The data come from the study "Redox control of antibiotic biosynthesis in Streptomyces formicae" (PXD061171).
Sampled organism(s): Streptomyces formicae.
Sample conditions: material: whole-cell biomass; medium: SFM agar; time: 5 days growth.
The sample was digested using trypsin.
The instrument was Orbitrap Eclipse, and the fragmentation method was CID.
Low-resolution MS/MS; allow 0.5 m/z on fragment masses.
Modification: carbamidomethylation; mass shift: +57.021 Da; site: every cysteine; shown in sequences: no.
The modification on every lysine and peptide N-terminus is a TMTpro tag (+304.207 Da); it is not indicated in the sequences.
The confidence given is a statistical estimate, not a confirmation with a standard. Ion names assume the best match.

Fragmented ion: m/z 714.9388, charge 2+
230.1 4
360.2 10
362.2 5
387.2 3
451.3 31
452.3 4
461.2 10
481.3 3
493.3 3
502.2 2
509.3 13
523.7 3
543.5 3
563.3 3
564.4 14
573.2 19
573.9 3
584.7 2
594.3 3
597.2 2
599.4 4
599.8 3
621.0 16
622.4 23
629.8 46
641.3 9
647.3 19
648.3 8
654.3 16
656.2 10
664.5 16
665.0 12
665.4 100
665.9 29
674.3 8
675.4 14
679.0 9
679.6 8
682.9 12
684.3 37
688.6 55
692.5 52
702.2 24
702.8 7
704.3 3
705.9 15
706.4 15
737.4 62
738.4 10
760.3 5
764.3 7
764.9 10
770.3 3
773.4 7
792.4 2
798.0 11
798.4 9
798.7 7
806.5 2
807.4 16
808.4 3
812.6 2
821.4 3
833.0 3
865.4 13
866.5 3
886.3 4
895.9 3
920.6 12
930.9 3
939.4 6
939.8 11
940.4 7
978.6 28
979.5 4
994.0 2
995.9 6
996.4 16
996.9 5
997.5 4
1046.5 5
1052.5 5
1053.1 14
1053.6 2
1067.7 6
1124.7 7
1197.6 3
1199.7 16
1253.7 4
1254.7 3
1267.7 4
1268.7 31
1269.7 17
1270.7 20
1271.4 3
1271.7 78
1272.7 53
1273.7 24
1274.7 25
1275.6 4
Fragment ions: 451.3 -> y(1), 564.4 -> y(2), 692.5 -> y(3), 807.4 -> y(4), 920.6 -> y(5), 1067.7 -> y(6), 362.2 -> b(1), 509.3 -> b(2), 622.4 -> b(3), 737.4 -> b(4), 865.4 -> b(5), 978.6 -> b(6), 675.4 -> y(3)-NH3, 481.3 -> a(2), 705.9 -> prec-H2O^2, 452.3 -> y(1) M+1, 738.4 -> b(4) M+1, 808.4 -> y(4) M+1, 866.5 -> b(5) M+1, 979.5 -> b(6) M+1
Candidate peptides:
1) GFLDQLK, probability 0.99
Modifications: only the fixed ones
Chemical formula: C54[13C]14H111N11[15N]4O17
Calculated monoisotopic mass: 1427.8633 Da
Mass error: -0.2 ppm
Explained intensity: 25%
Bond coverage: 6 of 6
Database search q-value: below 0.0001
Source protein: Antitoxin (KY5_5916c, A0A291QHH2)
Location: 2-8
Order not shown by the fragments: none